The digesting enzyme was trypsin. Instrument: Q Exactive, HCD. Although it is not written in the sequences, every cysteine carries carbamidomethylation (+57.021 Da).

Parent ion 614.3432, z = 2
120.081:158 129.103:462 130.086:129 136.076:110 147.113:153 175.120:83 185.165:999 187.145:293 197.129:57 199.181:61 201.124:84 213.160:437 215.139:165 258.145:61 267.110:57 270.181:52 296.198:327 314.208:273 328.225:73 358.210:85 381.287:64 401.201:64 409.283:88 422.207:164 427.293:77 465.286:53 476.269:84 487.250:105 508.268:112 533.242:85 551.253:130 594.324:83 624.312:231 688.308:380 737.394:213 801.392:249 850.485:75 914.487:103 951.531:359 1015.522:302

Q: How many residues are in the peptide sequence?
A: The peptide is 10 residues long.

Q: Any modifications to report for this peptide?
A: Yes, the peptide has oxidation on M8.

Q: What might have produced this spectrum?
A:
- LVTLLHEM(ox)QK	almost certain, 99%

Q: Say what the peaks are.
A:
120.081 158 unknown
129.103 462 y1-H2O+
130.086 129 y1-NH3+
136.076 110 unknown
147.113 153 y1+
175.120 83 unknown
185.165 999 a2+
187.145 293 internal TL-CO
197.129 57 internal TL-H2O
199.181 61 unknown
201.124 84 internal VT
213.160 437 b2+
215.139 165 internal TL
258.145 61 y2-NH3+
267.110 57 internal HE
270.181 52 unknown
296.198 327 b3-H2O+
314.208 273 b3+
328.225 73 internal TLL
358.210 85 y3-CH4SO+
381.287 64 unknown
401.201 64 y6++
409.283 88 b4-H2O+
422.207 164 y3+
427.293 77 b4+
465.286 53 internal TLLH
476.269 84 y8-CH4SO++
487.250 105 y4-CH4SO+
508.268 112 y8++
533.242 85 y4-H2O+
551.253 130 y4+
594.324 83 unknown
624.312 231 y5-CH4SO+
688.308 380 y5+
737.394 213 y6-CH4SO+
801.392 249 y6+
850.485 75 y7-CH4SO+
914.487 103 y7+
951.531 359 y8-CH4SO+
1015.522 302 y8+

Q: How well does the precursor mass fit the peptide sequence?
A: Theoretical m/z 614.3419; mass error +2.1 ppm.

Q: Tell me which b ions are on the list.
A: b2, b3 and b4.